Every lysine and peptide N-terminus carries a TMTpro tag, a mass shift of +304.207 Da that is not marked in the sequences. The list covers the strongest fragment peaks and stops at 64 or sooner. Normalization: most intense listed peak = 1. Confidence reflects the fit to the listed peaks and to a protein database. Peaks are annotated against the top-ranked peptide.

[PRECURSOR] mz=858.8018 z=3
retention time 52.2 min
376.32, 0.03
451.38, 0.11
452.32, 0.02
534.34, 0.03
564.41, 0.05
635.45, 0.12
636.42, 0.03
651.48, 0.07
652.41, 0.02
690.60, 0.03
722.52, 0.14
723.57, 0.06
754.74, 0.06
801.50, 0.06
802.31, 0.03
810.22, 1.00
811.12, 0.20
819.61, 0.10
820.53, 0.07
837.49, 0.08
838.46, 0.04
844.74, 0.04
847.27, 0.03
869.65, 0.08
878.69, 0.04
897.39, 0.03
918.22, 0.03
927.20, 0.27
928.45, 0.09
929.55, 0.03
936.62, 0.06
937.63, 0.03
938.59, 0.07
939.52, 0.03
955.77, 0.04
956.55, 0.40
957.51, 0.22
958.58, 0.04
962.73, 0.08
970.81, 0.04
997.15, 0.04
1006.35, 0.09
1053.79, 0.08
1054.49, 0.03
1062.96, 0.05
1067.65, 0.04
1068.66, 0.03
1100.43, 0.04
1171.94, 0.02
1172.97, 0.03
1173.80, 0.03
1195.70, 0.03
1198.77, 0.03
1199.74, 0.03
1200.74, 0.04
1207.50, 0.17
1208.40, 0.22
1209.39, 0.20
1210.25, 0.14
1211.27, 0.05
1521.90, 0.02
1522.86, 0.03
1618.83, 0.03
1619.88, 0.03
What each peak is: y1 +K 451.38, y2 +I 564.41, y3 +S 651.48, y4 +A 722.52, y5 +D 837.49, y6 +V 936.62, y7 +M 1067.65, y8 +Q 1195.70, y11 +PTQ 1521.90, y12 +P 1618.83, y12²⁺ 810.22, y13²⁺ +H 878.69, y15²⁺ +PS 970.81, b1 +A 376.32, b3 +SA 534.34, b4 +T 635.45, b7 +PSH 956.55, b11²⁺ 690.60, b15²⁺ 927.20, b16²⁺ +A 962.73, b17²⁺ +S 1006.35, b7-H2O 938.59, b17-H2O²⁺ 997.15, b6 or y5-H2O 819.61, b14²⁺ or y13-H2O²⁺ 869.65, b18-H2O²⁺ or b8 1053.79, y1 iso1 452.32, b4 iso1 636.42, y3 iso1 652.41, y4 iso1 723.57, y5 iso1 838.46, y6 iso1 937.63, b7-H2O iso1 939.52, b7 iso1 957.51, y7 iso1 1068.66, y11 iso1 1522.86, y12 iso1 1619.88
Best hit: ASATPSHPPTQQMVDASIK (confidence 0.99)
Modifications: only the fixed ones
Formula: C99[13C]14H186N26[15N]4O35S
Calculated monoisotopic mass: 2573.3769 Da
Intensity explained: 67%
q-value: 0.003
Neutral mass: 2573.384 Da
Order not fixed by the main ion series: S2-A3, P5-S6, P9-Q11

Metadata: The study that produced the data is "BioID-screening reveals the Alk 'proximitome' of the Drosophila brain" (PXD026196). Derived from Drosophila melanogaster. Protease for the digest: trypsin. Tandem mass spectra were obtained on Orbitrap Fusion Lumos by means of CID fragmentation. Fragment masses are of low resolution, good to about 0.5 m/z.